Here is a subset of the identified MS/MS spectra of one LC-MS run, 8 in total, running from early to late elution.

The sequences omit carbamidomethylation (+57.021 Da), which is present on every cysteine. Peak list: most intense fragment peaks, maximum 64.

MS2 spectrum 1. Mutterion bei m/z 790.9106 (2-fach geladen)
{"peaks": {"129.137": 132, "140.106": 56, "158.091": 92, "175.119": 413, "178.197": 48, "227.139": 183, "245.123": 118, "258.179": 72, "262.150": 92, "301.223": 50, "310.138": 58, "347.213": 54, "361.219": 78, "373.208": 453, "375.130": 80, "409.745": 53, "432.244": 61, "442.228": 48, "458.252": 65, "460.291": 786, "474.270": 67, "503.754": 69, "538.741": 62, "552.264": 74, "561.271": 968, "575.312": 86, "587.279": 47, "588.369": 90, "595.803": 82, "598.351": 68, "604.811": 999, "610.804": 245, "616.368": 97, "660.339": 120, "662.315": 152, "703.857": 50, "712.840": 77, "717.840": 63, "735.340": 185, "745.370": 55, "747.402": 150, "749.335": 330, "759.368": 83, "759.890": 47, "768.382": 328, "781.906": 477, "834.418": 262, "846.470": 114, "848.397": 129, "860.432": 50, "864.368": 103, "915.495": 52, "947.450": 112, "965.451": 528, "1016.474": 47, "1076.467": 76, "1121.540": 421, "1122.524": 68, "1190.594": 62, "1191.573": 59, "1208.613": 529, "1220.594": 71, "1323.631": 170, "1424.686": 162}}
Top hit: [Dimethyl]-KTDSK[Dimethyl]MVCDVVSR [very likely, 90%]
Precursor error: +0.3 ppm
Intensity explained: 80%
Backbone bonds with an ion: 11 of 12
Protein: Guanine nucleotide-binding protein G(o) subunit alpha (Gnao1, P18872)
Protein's organism: Mus musculus
Residues whose order the peaks leave open: S4-K5
Matched peaks: [(175.119, "y1"), (262.150, "y2"), (361.219, "y3"), (460.291, "y4"), (575.312, "y5"), (735.340, "y6"), (834.418, "y7"), (965.451, "y8"), (1208.613, "y10"), (604.811, "y10 2+"), (1323.631, "y11"), (662.315, "y11 2+"), (1424.686, "y12"), (712.840, "y12 2+"), (258.179, "b2"), (373.208, "b3"), (616.368, "b5"), (747.402, "b6"), (846.470, "b7"), (503.754, "b8 2+"), (1121.540, "b9"), (561.271, "b9 2+"), (1220.594, "b10"), (610.804, "b10 2+"), (660.339, "b11 2+"), (703.857, "b12 2+"), (158.091, "y1-NH3"), (245.123, "y2-NH3"), (947.450, "y8-H2O"), (1190.594, "y10-H2O"), (1191.573, "y10-NH3"), (595.803, "y10-H2O 2+"), (442.228, "b4-H2O"), (598.351, "b5-H2O"), (552.264, "b9-H2O 2+"), (129.137, "a1"), (588.369, "a5"), (781.906, "parent-H2O 2+"), (375.130, "int. VCD"), (474.270, "int. SK[Dimethyl]MV")]

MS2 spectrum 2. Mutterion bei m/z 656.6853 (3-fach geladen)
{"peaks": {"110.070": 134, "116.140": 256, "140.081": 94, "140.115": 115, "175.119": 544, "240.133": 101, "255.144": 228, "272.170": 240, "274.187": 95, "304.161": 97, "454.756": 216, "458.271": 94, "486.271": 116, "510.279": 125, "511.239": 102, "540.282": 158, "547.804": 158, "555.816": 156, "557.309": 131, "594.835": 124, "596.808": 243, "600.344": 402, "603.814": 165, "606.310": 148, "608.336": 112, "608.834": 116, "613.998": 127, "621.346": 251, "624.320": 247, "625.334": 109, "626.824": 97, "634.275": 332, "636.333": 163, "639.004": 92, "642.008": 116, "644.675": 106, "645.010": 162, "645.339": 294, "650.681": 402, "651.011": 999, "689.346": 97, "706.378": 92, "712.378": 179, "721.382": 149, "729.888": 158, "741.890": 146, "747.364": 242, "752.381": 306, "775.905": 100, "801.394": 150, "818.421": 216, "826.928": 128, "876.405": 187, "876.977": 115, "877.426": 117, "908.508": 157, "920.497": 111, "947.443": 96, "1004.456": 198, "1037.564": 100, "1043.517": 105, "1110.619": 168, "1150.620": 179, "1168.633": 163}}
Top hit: QSNK[Dimethyl]AFNLEK[Dimethyl]QNHTPR [very likely, 85%]; another sequence or form [long shot, 15%]
Precursor error: +0.2 ppm
Intensity explained: 52%
Backbone bonds with an ion: 12 of 15
Protein: Non-POU domain-containing octamer-binding protein (Nono, Q99K48)
Protein's organism: Mus musculus
Residues whose order the peaks leave open: N3-K4, F6-N7, H13-T14
Matched peaks: [(175.119, "y1"), (272.170, "y2"), (510.279, "y4"), (624.320, "y5"), (752.381, "y6"), (908.508, "y7"), (454.756, "y7 2+"), (1037.564, "y8"), (1150.620, "y9"), (706.378, "y11 2+"), (741.890, "y12 2+"), (876.977, "y14 2+"), (920.497, "y15 2+"), (613.998, "y15 3+"), (486.271, "b4"), (557.309, "b5"), (818.421, "b7"), (608.834, "b10 2+"), (729.888, "b12 2+"), (255.144, "y2-NH3"), (606.310, "y5-H2O"), (540.282, "b5-NH3"), (801.394, "b7-NH3"), (1043.517, "b9-NH3"), (721.382, "b12-NH3 2+"), (458.271, "a4"), (650.681, "parent-H2O 3+"), (651.011, "parent-NH3 3+"), (110.070, "immonium H")]

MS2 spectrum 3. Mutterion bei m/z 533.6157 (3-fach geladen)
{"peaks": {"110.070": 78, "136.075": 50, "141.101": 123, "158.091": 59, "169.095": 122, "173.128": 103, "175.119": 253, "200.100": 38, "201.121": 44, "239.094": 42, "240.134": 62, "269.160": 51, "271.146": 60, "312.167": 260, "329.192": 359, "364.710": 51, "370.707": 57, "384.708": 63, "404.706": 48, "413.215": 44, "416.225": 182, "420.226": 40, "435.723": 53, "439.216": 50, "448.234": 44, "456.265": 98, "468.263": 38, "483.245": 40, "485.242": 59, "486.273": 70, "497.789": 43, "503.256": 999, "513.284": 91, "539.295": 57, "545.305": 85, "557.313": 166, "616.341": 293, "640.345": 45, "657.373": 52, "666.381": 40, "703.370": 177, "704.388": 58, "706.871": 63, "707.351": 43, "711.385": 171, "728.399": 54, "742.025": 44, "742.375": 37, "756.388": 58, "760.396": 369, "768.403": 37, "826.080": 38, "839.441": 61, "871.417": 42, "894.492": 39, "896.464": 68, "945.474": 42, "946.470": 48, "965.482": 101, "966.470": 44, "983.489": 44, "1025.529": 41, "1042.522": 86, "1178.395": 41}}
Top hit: APMK[Dimethyl]TPGQGSISSPGR [very likely, 85%]; another sequence or form [long shot, 15%]
Precursor error: +0.4 ppm
Intensity explained: 77%
Backbone bonds with an ion: 12 of 15
Protein: Proline rich 36 (Prr36, E9PV26)
Protein's organism: Mus musculus
Residues whose order the peaks leave open: A1-P2, M3-K4, P14-G15
Matched peaks: [(175.119, "y1"), (329.192, "y3"), (416.225, "y4"), (503.256, "y5"), (616.341, "y6"), (703.370, "y7"), (760.396, "y8"), (945.474, "y10"), (1042.522, "y11"), (169.095, "b2"), (456.265, "b4"), (557.313, "b5"), (711.385, "b7"), (839.441, "b8"), (420.226, "b8 2+"), (896.464, "b9"), (983.489, "b10"), (158.091, "y1-NH3"), (312.167, "y3-NH3"), (200.100, "y4-NH3 2+"), (485.242, "y5-H2O"), (742.375, "y8-H2O"), (871.417, "y9-NH3"), (435.723, "y9-H2O 2+"), (706.871, "y14-H2O 2+"), (707.351, "y14-NH3 2+"), (539.295, "b5-H2O"), (965.482, "b10-H2O"), (966.470, "b10-NH3"), (483.245, "b10-H2O 2+"), (141.101, "a2"), (173.128, "int. SI-CO"), (201.121, "int. SI"), (486.273, "int. PMK[Dimethyl]T"), (640.345, "int. PMK[Dimethyl]TPG"), (946.470, "y10 iso1")]

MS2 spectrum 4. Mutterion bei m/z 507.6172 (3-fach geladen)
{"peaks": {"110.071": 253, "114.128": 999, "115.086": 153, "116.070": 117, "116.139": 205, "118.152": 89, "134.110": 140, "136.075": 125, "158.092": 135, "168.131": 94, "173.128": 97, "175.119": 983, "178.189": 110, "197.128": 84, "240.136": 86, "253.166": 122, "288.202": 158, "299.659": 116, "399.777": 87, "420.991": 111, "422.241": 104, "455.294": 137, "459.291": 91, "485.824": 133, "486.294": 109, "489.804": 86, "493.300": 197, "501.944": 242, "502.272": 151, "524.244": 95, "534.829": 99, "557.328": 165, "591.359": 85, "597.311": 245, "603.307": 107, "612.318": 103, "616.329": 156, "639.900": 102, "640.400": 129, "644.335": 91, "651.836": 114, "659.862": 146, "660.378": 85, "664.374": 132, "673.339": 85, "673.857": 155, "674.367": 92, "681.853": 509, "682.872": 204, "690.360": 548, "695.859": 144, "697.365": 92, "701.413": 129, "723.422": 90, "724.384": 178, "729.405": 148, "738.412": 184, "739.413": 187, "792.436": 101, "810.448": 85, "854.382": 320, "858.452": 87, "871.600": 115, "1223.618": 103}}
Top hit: [Dimethyl]-LRCASIQK[Dimethyl]FGER [very likely, 90%]
Precursor error: +0.3 ppm
Intensity explained: 43%
Backbone bonds with an ion: 6 of 11
Protein: Albumin (ALB, P02769)
Protein's organism: Bos taurus
Residues whose order the peaks leave open: C3-S5, K8-E11
Matched peaks: [(175.119, "y1"), (664.374, "y5"), (792.436, "y6"), (1223.618, "y10"), (612.318, "y10 2+"), (690.360, "y11 2+"), (616.329, "b5"), (729.405, "b6"), (673.857, "b11 2+"), (158.092, "y1-NH3"), (603.307, "y10-H2O 2+"), (681.853, "y11-NH3 2+"), (299.659, "b5-H2O 2+"), (114.128, "a1"), (701.413, "a6"), (501.944, "parent-NH3 3+")]

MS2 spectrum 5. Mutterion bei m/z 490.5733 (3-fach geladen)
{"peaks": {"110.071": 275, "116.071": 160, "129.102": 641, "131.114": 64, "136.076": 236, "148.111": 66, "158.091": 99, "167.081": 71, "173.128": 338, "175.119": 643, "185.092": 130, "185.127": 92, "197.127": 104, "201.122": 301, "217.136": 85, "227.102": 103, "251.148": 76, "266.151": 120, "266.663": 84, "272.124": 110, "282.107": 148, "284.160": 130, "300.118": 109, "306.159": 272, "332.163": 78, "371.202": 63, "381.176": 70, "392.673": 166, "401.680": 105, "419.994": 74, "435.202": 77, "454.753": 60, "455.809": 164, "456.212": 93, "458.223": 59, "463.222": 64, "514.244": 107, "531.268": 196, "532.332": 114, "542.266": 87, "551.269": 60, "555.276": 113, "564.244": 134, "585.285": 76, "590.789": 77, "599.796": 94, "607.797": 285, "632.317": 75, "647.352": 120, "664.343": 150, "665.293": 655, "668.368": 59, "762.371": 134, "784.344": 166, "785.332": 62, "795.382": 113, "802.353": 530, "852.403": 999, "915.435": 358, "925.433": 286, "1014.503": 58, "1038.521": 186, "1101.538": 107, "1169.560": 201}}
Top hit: [Dimethyl]-QDPSVLHTEEMR [very likely, 90%]
Precursor error: +0.0 ppm
Intensity explained: 53%
Backbone bonds with an ion: 10 of 11
Protein: Hsc70-interacting protein (St13, Q99L47)
Protein's organism: Mus musculus
Residues whose order the peaks leave open: Q1-D2
Matched peaks: [(175.119, "y1"), (306.159, "y2"), (435.202, "y3"), (564.244, "y4"), (665.293, "y5"), (802.353, "y6"), (401.680, "y6 2+"), (915.435, "y7"), (458.223, "y7 2+"), (1014.503, "y8"), (1101.538, "y9"), (551.269, "y9 2+"), (599.796, "y10 2+"), (272.124, "b2"), (456.212, "b4"), (555.276, "b5"), (668.368, "b6"), (158.091, "y1-NH3"), (784.344, "y6-H2O"), (785.332, "y6-NH3"), (392.673, "y6-H2O 2+"), (542.266, "y9-H2O 2+"), (590.789, "y10-H2O 2+"), (129.102, "a1"), (167.081, "int. PS-H2O"), (185.092, "int. PS"), (251.148, "int. LH"), (266.151, "int. PSV-H2O"), (282.107, "int. DPS-H2O"), (284.160, "int. PSV"), (300.118, "int. DPS"), (110.071, "immonium H")]

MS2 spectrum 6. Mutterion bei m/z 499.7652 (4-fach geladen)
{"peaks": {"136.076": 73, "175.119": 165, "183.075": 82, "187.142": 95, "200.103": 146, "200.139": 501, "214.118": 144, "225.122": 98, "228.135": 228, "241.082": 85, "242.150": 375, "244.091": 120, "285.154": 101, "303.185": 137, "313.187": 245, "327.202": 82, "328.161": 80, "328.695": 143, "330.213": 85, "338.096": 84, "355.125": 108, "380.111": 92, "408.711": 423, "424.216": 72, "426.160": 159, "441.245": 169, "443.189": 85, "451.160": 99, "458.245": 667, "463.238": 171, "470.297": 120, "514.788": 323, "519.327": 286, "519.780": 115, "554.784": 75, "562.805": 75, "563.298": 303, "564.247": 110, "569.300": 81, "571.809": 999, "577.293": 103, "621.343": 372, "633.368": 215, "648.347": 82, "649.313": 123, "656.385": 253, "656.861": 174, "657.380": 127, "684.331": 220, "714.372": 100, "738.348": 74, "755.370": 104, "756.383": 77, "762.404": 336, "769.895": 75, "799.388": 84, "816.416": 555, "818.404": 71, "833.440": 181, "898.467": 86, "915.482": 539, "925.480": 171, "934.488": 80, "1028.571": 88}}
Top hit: LQAQQDAVNIVCHSK[Dimethyl]TR [very likely, 85%]; another sequence or form [long shot, 15%]
Precursor error: -0.1 ppm
Intensity explained: 73%
Backbone bonds with an ion: 13 of 16
Protein: 26S proteasome non-ATPase regulatory subunit 4 (Psmd4, O35226)
Protein's organism: Mus musculus
Residues whose order the peaks leave open: L1-Q2, S14-T16
Matched peaks: [(175.119, "y1"), (519.327, "y4"), (656.385, "y5"), (328.695, "y5 2+"), (816.416, "y6"), (408.711, "y6 2+"), (915.482, "y7"), (458.245, "y7 2+"), (1028.571, "y8"), (514.788, "y8 2+"), (571.809, "y9 2+"), (621.343, "y10 2+"), (656.861, "y11 2+"), (714.372, "y12 2+"), (242.150, "b2"), (313.187, "b3"), (441.245, "b4"), (569.300, "b5"), (684.331, "b6"), (755.370, "b7"), (799.388, "y6-NH3"), (562.805, "y9-H2O 2+"), (563.298, "y9-NH3 2+"), (648.347, "y11-NH3 2+"), (769.895, "y13-NH3 2+"), (225.122, "b2-NH3"), (424.216, "b4-NH3"), (738.348, "b7-NH3"), (200.103, "int. QA"), (200.139, "int. NI-CO"), (214.118, "int. VN"), (228.135, "int. NI"), (244.091, "int. QD"), (285.154, "int. AVN"), (327.202, "int. VNI"), (328.161, "int. QAQ"), (443.189, "int. AQQD")]

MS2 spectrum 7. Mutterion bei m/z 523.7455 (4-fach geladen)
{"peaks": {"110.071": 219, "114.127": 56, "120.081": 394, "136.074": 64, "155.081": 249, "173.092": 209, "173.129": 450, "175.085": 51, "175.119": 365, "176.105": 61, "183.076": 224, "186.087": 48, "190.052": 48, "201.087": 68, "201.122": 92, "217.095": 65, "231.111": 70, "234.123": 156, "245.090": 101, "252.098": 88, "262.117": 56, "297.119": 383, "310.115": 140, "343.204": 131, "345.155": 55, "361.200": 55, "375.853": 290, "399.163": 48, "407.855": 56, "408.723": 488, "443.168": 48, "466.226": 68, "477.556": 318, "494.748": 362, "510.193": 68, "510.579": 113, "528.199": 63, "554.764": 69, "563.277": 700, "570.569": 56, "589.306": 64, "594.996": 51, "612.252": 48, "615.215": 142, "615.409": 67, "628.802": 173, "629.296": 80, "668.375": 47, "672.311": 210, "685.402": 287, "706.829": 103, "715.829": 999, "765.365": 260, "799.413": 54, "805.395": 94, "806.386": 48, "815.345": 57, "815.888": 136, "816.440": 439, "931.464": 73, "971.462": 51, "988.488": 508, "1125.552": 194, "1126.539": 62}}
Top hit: EANFTVSSMHGDMPQK[Dimethyl]ER [very likely, 85%]; another sequence or form [long shot, 15%]
Precursor error: +0.7 ppm
Intensity explained: 81%
Backbone bonds with an ion: 12 of 17
Residues whose order the peaks leave open: E1-A2, N3-F4, P14-E17
Matched peaks: [(175.119, "y1"), (685.402, "y5"), (343.204, "y5 2+"), (816.440, "y6"), (408.723, "y6 2+"), (931.464, "y7"), (988.488, "y8"), (494.748, "y8 2+"), (1125.552, "y9"), (563.277, "y9 2+"), (375.853, "y9 3+"), (628.802, "y10 2+"), (672.311, "y11 2+"), (715.829, "y12 2+"), (477.556, "y12 3+"), (765.365, "y13 2+"), (510.579, "y13 3+"), (815.888, "y14 2+"), (201.087, "b2"), (668.375, "y5-NH3"), (799.413, "y6-NH3"), (971.462, "y8-NH3"), (554.764, "y9-NH3 2+"), (706.829, "y12-H2O 2+"), (183.076, "b2-H2O"), (297.119, "b3-H2O"), (173.092, "a2"), (173.129, "int. TV-CO"), (186.087, "int. AN"), (201.122, "int. TV"), (234.123, "int. NF-CO"), (262.117, "int. NF"), (310.115, "int. HGD"), (443.168, "int. SSMH"), (110.071, "immonium H"), (120.081, "immonium F")]

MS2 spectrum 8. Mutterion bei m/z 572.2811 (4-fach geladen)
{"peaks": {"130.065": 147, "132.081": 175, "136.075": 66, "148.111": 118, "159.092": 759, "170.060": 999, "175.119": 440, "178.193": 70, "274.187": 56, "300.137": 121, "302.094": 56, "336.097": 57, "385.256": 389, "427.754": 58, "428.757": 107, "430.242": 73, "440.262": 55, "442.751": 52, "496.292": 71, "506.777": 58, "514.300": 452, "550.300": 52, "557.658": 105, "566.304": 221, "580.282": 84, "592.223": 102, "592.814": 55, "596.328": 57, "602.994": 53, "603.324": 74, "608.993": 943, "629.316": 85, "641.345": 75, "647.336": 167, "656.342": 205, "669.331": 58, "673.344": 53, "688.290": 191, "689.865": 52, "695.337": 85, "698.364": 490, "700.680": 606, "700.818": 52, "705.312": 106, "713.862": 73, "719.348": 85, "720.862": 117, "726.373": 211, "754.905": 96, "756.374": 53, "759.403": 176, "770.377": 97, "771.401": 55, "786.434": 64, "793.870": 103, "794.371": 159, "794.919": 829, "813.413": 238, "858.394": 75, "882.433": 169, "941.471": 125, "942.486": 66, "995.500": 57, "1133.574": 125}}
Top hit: WCDCK[Dimethyl]LPNSK[Dimethyl]QSPDEPLR [very likely, 85%]; another sequence or form [long shot, 15%]
Precursor error: +0.9 ppm
Intensity explained: 46%
Backbone bonds with an ion: 13 of 17
Protein: TAR DNA-binding protein 43 (Tardbp, Q921F2)
Protein's organism: Mus musculus
Residues whose order the peaks leave open: C4-K5, P7-N8, S9-K10, P16-L17
Matched peaks: [(175.119, "y1"), (385.256, "y3"), (514.300, "y4"), (629.316, "y5"), (726.373, "y6"), (813.413, "y7"), (941.471, "y8"), (592.814, "y10 2+"), (698.364, "y12 2+"), (754.905, "y13 2+"), (608.993, "y15 3+"), (647.336, "y16 3+"), (700.680, "y17 3+"), (496.292, "y4-H2O"), (592.223, "int. CDCK[Dimethyl]"), (159.092, "immonium W")]

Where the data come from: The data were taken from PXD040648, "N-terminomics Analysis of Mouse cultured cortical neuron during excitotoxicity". Sample from Mus musculus. The protein sample was treated with trypsin for digestion. Mass spectrometer LTQ Orbitrap, fragmentation HCD.